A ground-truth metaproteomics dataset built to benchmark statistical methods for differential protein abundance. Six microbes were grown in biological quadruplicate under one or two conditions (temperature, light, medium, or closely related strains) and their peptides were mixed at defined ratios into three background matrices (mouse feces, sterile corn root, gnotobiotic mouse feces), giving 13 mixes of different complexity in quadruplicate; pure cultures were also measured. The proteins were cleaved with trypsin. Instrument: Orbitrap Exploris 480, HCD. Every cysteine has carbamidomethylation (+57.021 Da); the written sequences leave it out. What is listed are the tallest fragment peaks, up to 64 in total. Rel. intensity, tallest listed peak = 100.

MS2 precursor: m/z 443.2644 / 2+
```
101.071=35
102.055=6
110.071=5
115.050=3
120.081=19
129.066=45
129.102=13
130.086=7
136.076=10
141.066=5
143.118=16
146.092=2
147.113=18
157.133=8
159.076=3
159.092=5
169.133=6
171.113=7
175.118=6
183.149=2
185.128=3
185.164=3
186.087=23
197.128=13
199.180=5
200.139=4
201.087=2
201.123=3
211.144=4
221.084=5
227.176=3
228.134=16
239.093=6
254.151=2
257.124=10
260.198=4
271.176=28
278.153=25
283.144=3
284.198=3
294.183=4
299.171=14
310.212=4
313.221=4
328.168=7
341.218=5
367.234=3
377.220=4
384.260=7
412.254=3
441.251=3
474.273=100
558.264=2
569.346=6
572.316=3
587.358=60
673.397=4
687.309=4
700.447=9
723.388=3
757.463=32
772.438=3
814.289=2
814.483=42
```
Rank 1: AGGLLPVMK
Confidence: 99%
Close rivals: none
PTMs: none
Error: -1.3 ppm
Explained intensity: 80%
Bonds covered: 8 of 8
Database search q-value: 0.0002
Residues whose order the peaks leave open: none
Peaks accounted for: {"y1": 147.11, "y2": 278.15, "y3": 377.22, "y4": 474.27, "y5": 587.36, "y5 2+": 294.18, "y6": 700.45, "y7": 757.46, "y8": 814.48, "b2": 129.07, "b3": 186.09, "b4": 299.17, "b5": 412.25, "y1-H2O": 129.10, "y1-NH3": 130.09, "a2": 101.07, "a4": 271.18, "a5": 384.26, "internal GG": 115.05, "internal GL-CO": 143.12, "internal PV-CO": 169.13, "internal GL": 171.11, "internal LP-CO": 183.15, "internal PV": 197.13, "internal LL-CO": 199.18, "internal LP": 211.14, "internal LL": 227.18, "internal GGL": 228.13, "internal GLL": 284.20, "internal LPV": 310.21, "internal PVM": 328.17, "internal GGLL": 341.22, "internal LPVM": 441.25}